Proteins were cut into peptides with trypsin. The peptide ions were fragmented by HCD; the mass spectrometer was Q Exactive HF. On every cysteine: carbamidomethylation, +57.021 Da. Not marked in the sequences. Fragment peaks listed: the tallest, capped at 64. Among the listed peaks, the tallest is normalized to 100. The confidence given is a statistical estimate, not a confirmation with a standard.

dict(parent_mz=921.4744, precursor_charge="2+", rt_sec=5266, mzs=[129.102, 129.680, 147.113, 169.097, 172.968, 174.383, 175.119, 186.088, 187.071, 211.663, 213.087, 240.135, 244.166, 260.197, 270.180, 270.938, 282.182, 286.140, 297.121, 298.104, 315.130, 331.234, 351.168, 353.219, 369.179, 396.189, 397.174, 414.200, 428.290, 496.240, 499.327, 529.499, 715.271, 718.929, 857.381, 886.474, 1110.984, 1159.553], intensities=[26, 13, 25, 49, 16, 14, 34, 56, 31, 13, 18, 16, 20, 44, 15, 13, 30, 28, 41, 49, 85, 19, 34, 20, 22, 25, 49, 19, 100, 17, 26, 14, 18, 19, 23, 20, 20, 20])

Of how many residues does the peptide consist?
19 amino acid residues.

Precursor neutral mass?
Multiplying (m/z − 1.00728) by 2 gives a neutral mass of 1840.934 Da.

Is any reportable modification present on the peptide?
No, nothing to report.

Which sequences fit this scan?
* QGEVVAVTGDGTNDAPALK: almost certain

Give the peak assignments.
428.29 -> y4, 315.13 -> b3, 186.09 -> b2, 169.10 -> internal AP, 397.17 -> b4-NH3, 298.10 -> b3-NH3, 260.20 -> y2, 297.12 -> b3-H2O, 187.07 -> internal GE, 282.18 -> internal PAL, 286.14 -> internal GEV, 499.33 -> y5, 129.10 -> y1-H2O, 396.19 -> b4-H2O, 147.11 -> y1, 1159.55 -> y12, 886.47 -> y9, 353.22 -> internal APAL, 331.23 -> y3, 414.20 -> b4, 496.24 -> b5-NH3, 240.14 -> internal APA, 270.18 -> internal VVA